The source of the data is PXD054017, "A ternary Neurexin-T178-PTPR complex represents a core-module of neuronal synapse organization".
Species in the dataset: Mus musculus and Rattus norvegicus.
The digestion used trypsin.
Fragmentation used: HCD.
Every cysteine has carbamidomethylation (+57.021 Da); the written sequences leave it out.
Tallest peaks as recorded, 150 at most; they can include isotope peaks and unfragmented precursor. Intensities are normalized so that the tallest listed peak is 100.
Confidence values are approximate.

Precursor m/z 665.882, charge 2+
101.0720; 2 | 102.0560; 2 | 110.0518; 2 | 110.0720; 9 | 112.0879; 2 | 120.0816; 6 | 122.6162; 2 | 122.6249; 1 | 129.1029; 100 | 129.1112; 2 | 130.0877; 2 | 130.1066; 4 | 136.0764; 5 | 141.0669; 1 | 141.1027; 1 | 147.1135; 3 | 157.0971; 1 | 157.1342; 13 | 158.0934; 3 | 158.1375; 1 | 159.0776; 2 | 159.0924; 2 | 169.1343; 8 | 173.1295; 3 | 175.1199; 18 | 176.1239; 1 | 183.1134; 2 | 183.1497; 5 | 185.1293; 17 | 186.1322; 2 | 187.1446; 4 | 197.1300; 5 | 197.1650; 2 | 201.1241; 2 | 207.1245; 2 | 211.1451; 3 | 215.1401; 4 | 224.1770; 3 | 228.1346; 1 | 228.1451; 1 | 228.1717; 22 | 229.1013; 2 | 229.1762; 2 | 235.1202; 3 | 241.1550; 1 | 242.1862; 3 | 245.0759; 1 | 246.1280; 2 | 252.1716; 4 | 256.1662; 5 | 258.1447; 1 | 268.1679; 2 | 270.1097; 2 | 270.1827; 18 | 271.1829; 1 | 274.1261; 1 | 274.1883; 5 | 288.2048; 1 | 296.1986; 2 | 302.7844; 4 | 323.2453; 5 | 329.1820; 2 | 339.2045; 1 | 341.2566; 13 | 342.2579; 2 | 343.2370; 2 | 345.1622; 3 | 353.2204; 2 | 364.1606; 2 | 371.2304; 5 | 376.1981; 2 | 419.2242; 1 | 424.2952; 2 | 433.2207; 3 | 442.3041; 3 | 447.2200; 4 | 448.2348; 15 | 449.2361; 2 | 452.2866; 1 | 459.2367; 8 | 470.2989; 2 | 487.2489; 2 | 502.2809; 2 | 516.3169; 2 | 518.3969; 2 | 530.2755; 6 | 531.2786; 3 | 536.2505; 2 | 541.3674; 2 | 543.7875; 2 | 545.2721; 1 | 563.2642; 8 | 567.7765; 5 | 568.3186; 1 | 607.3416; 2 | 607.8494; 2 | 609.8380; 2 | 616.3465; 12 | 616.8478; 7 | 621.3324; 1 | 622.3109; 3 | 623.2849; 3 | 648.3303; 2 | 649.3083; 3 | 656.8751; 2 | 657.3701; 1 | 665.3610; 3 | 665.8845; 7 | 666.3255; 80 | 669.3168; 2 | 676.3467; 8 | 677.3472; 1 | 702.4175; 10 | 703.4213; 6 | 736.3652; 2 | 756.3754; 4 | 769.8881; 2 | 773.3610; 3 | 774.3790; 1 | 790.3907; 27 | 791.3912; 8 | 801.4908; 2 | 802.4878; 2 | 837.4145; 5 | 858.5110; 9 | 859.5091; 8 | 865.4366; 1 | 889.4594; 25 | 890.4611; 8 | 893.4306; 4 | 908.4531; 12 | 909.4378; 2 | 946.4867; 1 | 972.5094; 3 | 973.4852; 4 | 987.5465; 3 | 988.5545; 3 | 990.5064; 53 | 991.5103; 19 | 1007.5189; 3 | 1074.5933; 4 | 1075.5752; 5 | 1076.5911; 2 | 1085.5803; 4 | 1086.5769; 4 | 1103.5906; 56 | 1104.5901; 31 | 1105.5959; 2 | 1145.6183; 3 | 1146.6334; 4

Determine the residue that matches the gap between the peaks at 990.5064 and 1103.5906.
For a gap of 113.0842, the match is leucine or isoleucine (L/I), with residue mass 113.0841.

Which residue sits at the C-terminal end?
That is arginine (R).

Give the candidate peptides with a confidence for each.
VKLTVNLDCIR
P(correct): 0.99

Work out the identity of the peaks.
- imm(R-NH3), 112.0879
- y1-NH3+, 158.0934
- int. TV-CO, 173.1295
- y1+, 175.1199
- y1+ iso1, 176.1239
- int. TV-H2O, 183.1134
- int. LT-CO, 187.1446
- int. LT-H2O, 197.1300
- int. TV, 201.1241
- b2-NH3+, 211.1451
- int. LT, 215.1401
- int. NL, 228.1346
- b2+, 228.1717
- b2+ iso1, 229.1762
- int. KL, 242.1862
- y2+, 288.2048
- b3-H2O+, 323.2453
- b3+, 341.2566
- b3+ iso1, 342.2579
- int. KLT, 343.2370
- b4-H2O+, 424.2952
- b4+, 442.3041
- y3+, 448.2348
- y3+ iso1, 449.2361
- y8-NH3++, 487.2489
- b5+, 541.3674
- y9-NH3++, 543.7875
- y4+, 563.2642
- y10-H2O++, 607.3416
- y10++, 616.3465
- y10++ iso1, 616.8478
- parent-H2O++, 656.8751
- parent++, 665.8845
- y5+, 676.3467
- y5+ iso1, 677.3472
- y6-NH3+, 773.3610
- y6+, 790.3907
- y6+ iso1, 791.3912
- y7+, 889.4594
- y7+ iso1, 890.4611
- y8-NH3+, 973.4852
- y8+, 990.5064
- y8+ iso1, 991.5103
- y9-H2O+, 1085.5803
- y9-H2O+ iso1, 1086.5769
- y9+, 1103.5906
- y9+ iso1, 1104.5901
- y9+ iso2, 1105.5959

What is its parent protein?
Neurexin-1 (Nrxn1, Q9CS84, Mus musculus), residues 783 to 793 (other genes whose proteins hold it: 2).

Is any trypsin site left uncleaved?
1 in total, after K2.

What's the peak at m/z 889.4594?
The peak at m/z 889.4594 comes from y7+, that is, the last 7 residues (VNLDCIR), charge 1+.